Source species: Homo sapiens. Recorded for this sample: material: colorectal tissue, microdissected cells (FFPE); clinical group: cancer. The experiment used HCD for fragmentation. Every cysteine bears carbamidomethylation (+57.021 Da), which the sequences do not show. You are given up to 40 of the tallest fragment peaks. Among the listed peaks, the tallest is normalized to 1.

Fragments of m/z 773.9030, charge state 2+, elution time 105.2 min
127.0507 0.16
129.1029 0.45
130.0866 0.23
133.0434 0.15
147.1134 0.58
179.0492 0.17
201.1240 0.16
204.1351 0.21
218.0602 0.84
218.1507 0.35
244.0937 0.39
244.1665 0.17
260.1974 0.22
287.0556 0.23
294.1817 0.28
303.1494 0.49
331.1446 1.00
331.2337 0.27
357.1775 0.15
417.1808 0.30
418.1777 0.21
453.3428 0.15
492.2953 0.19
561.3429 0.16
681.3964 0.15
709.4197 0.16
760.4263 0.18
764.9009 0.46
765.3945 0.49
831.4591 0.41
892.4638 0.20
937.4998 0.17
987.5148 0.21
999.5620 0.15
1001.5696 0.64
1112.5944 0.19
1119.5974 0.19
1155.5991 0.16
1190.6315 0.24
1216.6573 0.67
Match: CGISQGLADNTVIAK
ID confidence: 99%
Calculated monoisotopic mass: 1545.7821 Da
Error: +6.0 ppm
Matched intensity: 65%
Backbone bonds with an ion: 9 of 14
Protein's organism: Homo sapiens
Stretches of unproven order: C1-G2, G6-L7, D9-V12
Marked peaks: y1-H2O 129.1029, y1-NH3 130.0866, a1 133.0434, y1 147.1134, y2-NH3 201.1240, b2 218.0602, y2 218.1507, a3 303.1494, b3 331.1446, y3 331.2337, int(GLAD) 357.1775, b4 418.1777, y7 760.4263, p-H2O 2+ 764.9009, p-NH3 2+ 765.3945, y8 831.4591, y10 1001.5696, y11-NH3 1112.5944, y12 1216.6573